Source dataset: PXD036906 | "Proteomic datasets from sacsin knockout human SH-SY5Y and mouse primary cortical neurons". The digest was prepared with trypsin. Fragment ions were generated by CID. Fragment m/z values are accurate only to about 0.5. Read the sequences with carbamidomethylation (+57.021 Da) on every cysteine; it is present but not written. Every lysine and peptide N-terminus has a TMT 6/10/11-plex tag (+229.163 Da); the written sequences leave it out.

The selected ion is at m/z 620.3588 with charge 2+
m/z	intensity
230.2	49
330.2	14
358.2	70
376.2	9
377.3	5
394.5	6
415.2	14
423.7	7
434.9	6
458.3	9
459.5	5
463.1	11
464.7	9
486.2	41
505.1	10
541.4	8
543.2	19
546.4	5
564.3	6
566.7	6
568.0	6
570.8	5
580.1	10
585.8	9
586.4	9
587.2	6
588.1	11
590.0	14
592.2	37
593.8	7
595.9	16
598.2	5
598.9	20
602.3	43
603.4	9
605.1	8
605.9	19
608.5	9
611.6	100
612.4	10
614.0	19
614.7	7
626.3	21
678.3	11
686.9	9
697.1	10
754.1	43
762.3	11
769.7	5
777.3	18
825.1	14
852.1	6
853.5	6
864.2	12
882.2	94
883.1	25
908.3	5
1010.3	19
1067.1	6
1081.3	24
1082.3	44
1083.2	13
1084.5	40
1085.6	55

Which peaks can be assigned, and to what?
y1 +K = 376.2; y2 +S = 463.1; y3 +Y = 626.3; y7 = 882.2; b1 +Q = 358.2; b2 +G = 415.2; b3 +A = 486.2; b4 +G = 543.2; b6 +AY = 777.3; b7 +S = 864.2; a1 = 330.2; a3 = 458.3; prec-H2O^2 = 611.6; y7 13C = 883.1

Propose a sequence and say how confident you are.
QGAGAYSK, probability 99%

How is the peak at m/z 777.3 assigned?
The peak at m/z 777.3 is assigned to b6, which represents the first 6 residues (QGAGAY), charge 1+.

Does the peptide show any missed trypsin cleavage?
Zero missed sites.

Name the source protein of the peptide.
Cell adhesion molecule DSCAML1 (Dscaml1, Q4VA61), residues 2041 to 2048; the same sequence is also encoded elsewhere (other genes: 1).